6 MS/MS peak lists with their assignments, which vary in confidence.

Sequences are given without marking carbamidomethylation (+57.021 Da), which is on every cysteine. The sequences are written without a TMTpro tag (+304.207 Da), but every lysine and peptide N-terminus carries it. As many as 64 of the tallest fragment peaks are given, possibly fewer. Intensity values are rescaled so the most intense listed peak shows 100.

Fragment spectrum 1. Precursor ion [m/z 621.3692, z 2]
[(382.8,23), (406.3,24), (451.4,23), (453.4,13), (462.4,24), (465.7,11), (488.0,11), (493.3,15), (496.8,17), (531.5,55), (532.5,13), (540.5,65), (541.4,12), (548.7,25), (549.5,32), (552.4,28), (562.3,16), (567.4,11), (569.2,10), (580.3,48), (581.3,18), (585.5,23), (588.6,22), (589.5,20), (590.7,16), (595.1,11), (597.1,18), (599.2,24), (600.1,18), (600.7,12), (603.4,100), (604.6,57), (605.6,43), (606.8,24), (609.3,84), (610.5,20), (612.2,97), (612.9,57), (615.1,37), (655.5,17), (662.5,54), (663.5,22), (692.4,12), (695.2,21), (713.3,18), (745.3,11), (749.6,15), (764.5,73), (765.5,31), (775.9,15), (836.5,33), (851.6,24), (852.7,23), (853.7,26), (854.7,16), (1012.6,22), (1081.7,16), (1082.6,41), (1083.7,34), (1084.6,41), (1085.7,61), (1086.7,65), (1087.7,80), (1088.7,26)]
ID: TSSPGGK (less likely)
Precursor neutral mass: 1240.724 Da
Labelled peaks:
[(382.8,23) "?", (406.3,24) "b1", (451.4,23) "y1", (453.4,13) "?", (462.4,24) "?", (465.7,11) "?", (488.0,11) "?", (493.3,15) "b2", (496.8,17) "?", (531.5,55) "?", (532.5,13) "?", (540.5,65) "?", (541.4,12) "?", (548.7,25) "?", (549.5,32) "?", (552.4,28) "a3", (562.3,16) "b3-18", (567.4,11) "?", (569.2,10) "?", (580.3,48) "b3", (581.3,18) "b3 isotope", (585.5,23) "?", (588.6,22) "?", (589.5,20) "?", (590.7,16) "?", (595.1,11) "?", (597.1,18) "?", (599.2,24) "?", (600.1,18) "?", (600.7,12) "?", (603.4,100) "?", (604.6,57) "?", (605.6,43) "?", (606.8,24) "?", (609.3,84) "?", (610.5,20) "?", (612.2,97) "parent-18^2", (612.9,57) "?", (615.1,37) "?", (655.5,17) "?", (662.5,54) "y4", (663.5,22) "y4 isotope", (692.4,12) "?", (695.2,21) "?", (713.3,18) "?", (745.3,11) "?", (749.6,15) "y5", (764.5,73) "?", (765.5,31) "?", (775.9,15) "?", (836.5,33) "y6", (851.6,24) "?", (852.7,23) "?", (853.7,26) "?", (854.7,16) "?", (1012.6,22) "?", (1081.7,16) "?", (1082.6,41) "?", (1083.7,34) "?", (1084.6,41) "?", (1085.7,61) "?", (1086.7,65) "?", (1087.7,80) "?", (1088.7,26) "?"]

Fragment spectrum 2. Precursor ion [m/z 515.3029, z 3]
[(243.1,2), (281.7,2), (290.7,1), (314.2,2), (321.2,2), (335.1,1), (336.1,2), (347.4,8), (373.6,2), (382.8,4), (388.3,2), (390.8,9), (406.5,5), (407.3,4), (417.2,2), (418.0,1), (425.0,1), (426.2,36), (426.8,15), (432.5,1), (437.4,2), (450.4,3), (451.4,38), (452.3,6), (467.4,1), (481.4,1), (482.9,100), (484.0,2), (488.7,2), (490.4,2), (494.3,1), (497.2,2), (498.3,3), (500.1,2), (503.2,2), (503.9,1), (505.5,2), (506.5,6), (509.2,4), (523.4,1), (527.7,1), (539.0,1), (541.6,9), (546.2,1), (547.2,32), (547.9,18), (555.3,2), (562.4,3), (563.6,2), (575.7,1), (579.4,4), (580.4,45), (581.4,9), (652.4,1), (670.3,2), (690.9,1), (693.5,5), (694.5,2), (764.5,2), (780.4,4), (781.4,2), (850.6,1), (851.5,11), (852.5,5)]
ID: EAFQALEK (highly likely)
PTMs: only the fixed ones; Molecular formula: C58[13C]14H116N12[15N]4O20; Precursor error: -2.2 ppm; Cleavages seen: 4 of 7; Protein: Twinfilin-1 (TWF1, Q12792); Precursor neutral mass: 1542.887 Da; Order not fixed by the main ion series: E1-Q4
Labelled peaks:
[(243.1,2) "?", (281.7,2) "?", (290.7,1) "?", (314.2,2) "?", (321.2,2) "?", (335.1,1) "?", (336.1,2) "?", (347.4,8) "y3^2", (373.6,2) "?", (382.8,4) "y4^2", (388.3,2) "?", (390.8,9) "b4^2", (406.5,5) "?", (407.3,4) "?", (417.2,2) "?", (418.0,1) "?", (425.0,1) "?", (426.2,36) "b5^2", (426.8,15) "?", (432.5,1) "?", (437.4,2) "?", (450.4,3) "?", (451.4,38) "y1", (452.3,6) "y1 isotope", (467.4,1) "?", (481.4,1) "?", (482.9,100) "b6^2", (484.0,2) "?", (488.7,2) "?", (490.4,2) "?", (494.3,1) "?", (497.2,2) "?", (498.3,3) "?", (500.1,2) "?", (503.2,2) "?", (503.9,1) "?", (505.5,2) "?", (506.5,6) "?", (509.2,4) "?", (523.4,1) "?", (527.7,1) "?", (539.0,1) "?", (541.6,9) "?", (546.2,1) "?", (547.2,32) "b7^2", (547.9,18) "?", (555.3,2) "?", (562.4,3) "y2-18", (563.6,2) "?", (575.7,1) "?", (579.4,4) "?", (580.4,45) "y2", (581.4,9) "y2 isotope", (652.4,1) "?", (670.3,2) "?", (690.9,1) "?", (693.5,5) "y3", (694.5,2) "y3 isotope", (764.5,2) "?", (780.4,4) "b4", (781.4,2) "b4 isotope", (850.6,1) "?", (851.5,11) "b5", (852.5,5) "b5 isotope"]

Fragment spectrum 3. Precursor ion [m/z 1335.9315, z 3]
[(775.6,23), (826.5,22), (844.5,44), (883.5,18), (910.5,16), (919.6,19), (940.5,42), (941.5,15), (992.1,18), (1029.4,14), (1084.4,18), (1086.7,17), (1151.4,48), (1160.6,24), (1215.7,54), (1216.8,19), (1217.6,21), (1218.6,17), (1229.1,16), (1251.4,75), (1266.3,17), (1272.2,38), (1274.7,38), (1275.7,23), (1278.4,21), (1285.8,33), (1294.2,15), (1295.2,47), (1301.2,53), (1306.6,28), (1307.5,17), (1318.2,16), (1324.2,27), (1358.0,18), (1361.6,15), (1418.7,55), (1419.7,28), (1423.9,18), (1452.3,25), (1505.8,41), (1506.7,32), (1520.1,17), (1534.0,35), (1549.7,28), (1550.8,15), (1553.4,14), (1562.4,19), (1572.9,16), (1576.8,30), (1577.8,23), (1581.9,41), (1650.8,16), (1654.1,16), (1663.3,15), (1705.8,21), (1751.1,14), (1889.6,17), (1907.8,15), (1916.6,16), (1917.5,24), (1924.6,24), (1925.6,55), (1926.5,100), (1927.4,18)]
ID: unassigned
Precursor neutral mass: 4004.773 Da

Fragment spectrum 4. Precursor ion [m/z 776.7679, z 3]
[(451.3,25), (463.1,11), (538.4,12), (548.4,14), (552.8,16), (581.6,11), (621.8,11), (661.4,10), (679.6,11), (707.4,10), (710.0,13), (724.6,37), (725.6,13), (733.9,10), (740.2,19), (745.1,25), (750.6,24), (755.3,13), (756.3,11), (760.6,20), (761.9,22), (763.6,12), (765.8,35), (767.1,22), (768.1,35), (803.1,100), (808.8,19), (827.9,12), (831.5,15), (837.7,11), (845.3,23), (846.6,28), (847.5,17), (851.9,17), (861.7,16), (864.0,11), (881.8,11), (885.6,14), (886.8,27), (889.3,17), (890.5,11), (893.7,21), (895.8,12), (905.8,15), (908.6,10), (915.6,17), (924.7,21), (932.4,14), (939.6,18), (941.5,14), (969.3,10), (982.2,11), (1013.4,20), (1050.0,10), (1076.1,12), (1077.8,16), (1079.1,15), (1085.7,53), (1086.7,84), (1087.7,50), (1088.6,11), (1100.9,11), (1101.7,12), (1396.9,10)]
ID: VEQMLRDELADSVSK (about even)
Precursor neutral mass: 2327.282 Da
Labelled peaks:
[(451.3,25) "y1", (463.1,11) "?", (538.4,12) "y2", (548.4,14) "?", (552.8,16) "?", (581.6,11) "?", (621.8,11) "?", (661.4,10) "b3", (679.6,11) "?", (707.4,10) "y4-17", (710.0,13) "b9^2", (724.6,37) "y4", (725.6,13) "y4 isotope", (733.9,10) "?", (740.2,19) "?", (745.1,25) "?", (750.6,24) "?", (755.3,13) "?", (756.3,11) "?", (760.6,20) "?", (761.9,22) "?", (763.6,12) "?", (765.8,35) "?", (767.1,22) "?", (768.1,35) "?", (803.1,100) "b11^2", (808.8,19) "?", (827.9,12) "?", (831.5,15) "?", (837.7,11) "?", (845.3,23) "?", (846.6,28) "b12^2", (847.5,17) "?", (851.9,17) "?", (861.7,16) "?", (864.0,11) "?", (881.8,11) "?", (885.6,14) "?", (886.8,27) "?", (889.3,17) "?", (890.5,11) "?", (893.7,21) "?", (895.8,12) "?", (905.8,15) "?", (908.6,10) "?", (915.6,17) "?", (924.7,21) "?", (932.4,14) "?", (939.6,18) "b14^2", (941.5,14) "?", (969.3,10) "?", (982.2,11) "?", (1013.4,20) "?", (1050.0,10) "?", (1076.1,12) "?", (1077.8,16) "?", (1079.1,15) "?", (1085.7,53) "?", (1086.7,84) "?", (1087.7,50) "?", (1088.6,11) "?", (1100.9,11) "?", (1101.7,12) "?", (1396.9,10) "?"]

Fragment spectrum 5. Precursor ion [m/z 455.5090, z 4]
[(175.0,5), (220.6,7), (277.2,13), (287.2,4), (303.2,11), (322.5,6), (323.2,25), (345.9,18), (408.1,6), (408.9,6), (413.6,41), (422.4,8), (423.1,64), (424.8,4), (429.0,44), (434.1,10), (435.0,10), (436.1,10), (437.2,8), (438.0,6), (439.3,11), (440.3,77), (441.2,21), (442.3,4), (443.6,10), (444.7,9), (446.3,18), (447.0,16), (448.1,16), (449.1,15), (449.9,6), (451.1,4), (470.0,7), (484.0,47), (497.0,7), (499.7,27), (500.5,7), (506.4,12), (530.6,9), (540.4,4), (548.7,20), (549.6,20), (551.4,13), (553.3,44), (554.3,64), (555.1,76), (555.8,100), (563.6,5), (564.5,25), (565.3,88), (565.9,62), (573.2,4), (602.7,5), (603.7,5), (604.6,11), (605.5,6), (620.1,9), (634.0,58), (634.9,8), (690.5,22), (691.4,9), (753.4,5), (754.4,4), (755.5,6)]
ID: none found
Precursor neutral mass: 1818.007 Da

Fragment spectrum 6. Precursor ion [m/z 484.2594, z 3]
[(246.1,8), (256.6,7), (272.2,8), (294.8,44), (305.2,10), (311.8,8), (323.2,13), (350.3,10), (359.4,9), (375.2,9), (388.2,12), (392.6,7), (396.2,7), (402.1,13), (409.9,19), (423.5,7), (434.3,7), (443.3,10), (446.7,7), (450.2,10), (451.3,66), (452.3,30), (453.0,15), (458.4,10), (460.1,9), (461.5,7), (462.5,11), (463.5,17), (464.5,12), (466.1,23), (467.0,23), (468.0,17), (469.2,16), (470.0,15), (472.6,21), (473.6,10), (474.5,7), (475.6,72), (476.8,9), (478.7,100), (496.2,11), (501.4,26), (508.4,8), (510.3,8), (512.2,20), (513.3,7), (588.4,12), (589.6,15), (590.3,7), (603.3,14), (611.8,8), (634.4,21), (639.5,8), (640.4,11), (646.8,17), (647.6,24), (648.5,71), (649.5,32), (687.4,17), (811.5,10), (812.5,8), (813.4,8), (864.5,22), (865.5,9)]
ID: ITEYQHEAR (more likely than not)
Precursor neutral mass: 1449.756 Da
Labelled peaks:
[(246.1,8) "y2", (256.6,7) "y4^2", (272.2,8) "?", (294.8,44) "?", (305.2,10) "?", (311.8,8) "?", (323.2,13) "?", (350.3,10) "?", (359.4,9) "?", (375.2,9) "y3", (388.2,12) "?", (392.6,7) "?", (396.2,7) "?", (402.1,13) "y6^2", (409.9,19) "?", (423.5,7) "?", (434.3,7) "?", (443.3,10) "?", (446.7,7) "?", (450.2,10) "?", (451.3,66) "?", (452.3,30) "?", (453.0,15) "?", (458.4,10) "?", (460.1,9) "?", (461.5,7) "b5-18^2", (462.5,11) "?", (463.5,17) "?", (464.5,12) "?", (466.1,23) "?", (467.0,23) "?", (468.0,17) "?", (469.2,16) "?", (470.0,15) "?", (472.6,21) "?", (473.6,10) "?", (474.5,7) "?", (475.6,72) "?", (476.8,9) "?", (478.7,100) "parent-18^3", (496.2,11) "?", (501.4,26) "b2-18", (508.4,8) "y8-18^2", (510.3,8) "?", (512.2,20) "y4", (513.3,7) "y4 isotope", (588.4,12) "?", (589.6,15) "?", (590.3,7) "?", (603.3,14) "b7^2", (611.8,8) "?", (634.4,21) "?", (639.5,8) "?", (640.4,11) "y5", (646.8,17) "?", (647.6,24) "?", (648.5,71) "b3", (649.5,32) "b3 isotope", (687.4,17) "?", (811.5,10) "b4", (812.5,8) "?", (813.4,8) "?", (864.5,22) "?", (865.5,9) "?"]

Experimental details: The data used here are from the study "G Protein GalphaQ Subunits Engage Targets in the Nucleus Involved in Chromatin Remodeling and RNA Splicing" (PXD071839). The sample derives from Homo sapiens. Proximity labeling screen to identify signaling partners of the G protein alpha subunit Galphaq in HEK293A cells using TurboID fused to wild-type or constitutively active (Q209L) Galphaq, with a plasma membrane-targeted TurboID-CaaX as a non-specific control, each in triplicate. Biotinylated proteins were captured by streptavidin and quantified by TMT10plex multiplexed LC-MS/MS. Sample conditions: strain: HEK293A; material: cells; extract: streptavidin pulldown of biotinylated proteins; multiplexed conditions: Galphaq(Q209L)-TurboID, Galphaq(wild type)-TurboID, TurboID-CaaX control. Enzymatic digestion was performed using trypsin. These are CID spectra acquired on Orbitrap Fusion. Fragments were measured at unit resolution, so match them within 0.5 m/z.